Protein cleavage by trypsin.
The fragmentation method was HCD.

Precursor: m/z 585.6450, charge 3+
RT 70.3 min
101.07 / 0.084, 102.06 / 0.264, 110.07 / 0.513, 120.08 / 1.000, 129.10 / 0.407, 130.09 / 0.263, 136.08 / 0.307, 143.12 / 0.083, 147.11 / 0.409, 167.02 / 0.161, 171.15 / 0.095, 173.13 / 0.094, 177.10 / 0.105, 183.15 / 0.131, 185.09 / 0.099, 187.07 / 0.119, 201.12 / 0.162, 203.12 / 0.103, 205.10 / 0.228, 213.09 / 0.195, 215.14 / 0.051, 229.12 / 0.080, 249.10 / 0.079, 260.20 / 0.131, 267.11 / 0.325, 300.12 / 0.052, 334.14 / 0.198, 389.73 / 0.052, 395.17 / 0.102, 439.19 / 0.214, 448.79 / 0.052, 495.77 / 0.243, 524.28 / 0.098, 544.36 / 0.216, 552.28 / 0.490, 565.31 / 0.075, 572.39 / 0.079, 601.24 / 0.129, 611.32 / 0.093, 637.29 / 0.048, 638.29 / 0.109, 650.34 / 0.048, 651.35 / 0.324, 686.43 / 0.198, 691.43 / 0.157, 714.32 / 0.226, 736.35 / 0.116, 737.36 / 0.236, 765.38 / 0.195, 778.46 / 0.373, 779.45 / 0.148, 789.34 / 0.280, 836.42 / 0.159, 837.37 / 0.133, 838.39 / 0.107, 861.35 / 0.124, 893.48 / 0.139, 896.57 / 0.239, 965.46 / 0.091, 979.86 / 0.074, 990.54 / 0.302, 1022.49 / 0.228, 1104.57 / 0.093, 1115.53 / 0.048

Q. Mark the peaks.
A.
| m/z | ion |
|---|---|
| 147.11 | y1 +K |
| 544.36 | y5 |
| 691.43 | y6 +F |
| 778.46 | y7 +S |
| 389.73 | y7++ |
| 893.48 | y8 +D |
| 990.54 | y9 +P |
| 495.77 | y9++ |
| 1104.57 | y10 +N |
| 267.11 | b2 +HE |
| 439.19 | b4 +TA |
| 552.28 | b5 +L |
| 651.35 | b6 +V |
| 765.38 | b7 +N |
| 129.10 | y1-H2O |
| 130.09 | y1-NH3 |
| 201.12 | y2-NH3 |
| 249.10 | b2-H2O |
| 524.28 | a5 |
| 177.10 | internal-FG-CO |
| 185.09 | internal-PD-CO |
| 205.10 | internal-FG |
| 213.09 | internal-PD |
| 300.12 | internal-PDS |
| 102.06 | Imm-E |
| 110.07 | Imm-H |
| 120.08 | Imm-F |

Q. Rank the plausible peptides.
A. HETALVNPDSFGIRAK, probability 99%

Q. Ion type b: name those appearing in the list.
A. b2, b4, b5, b6 and b7.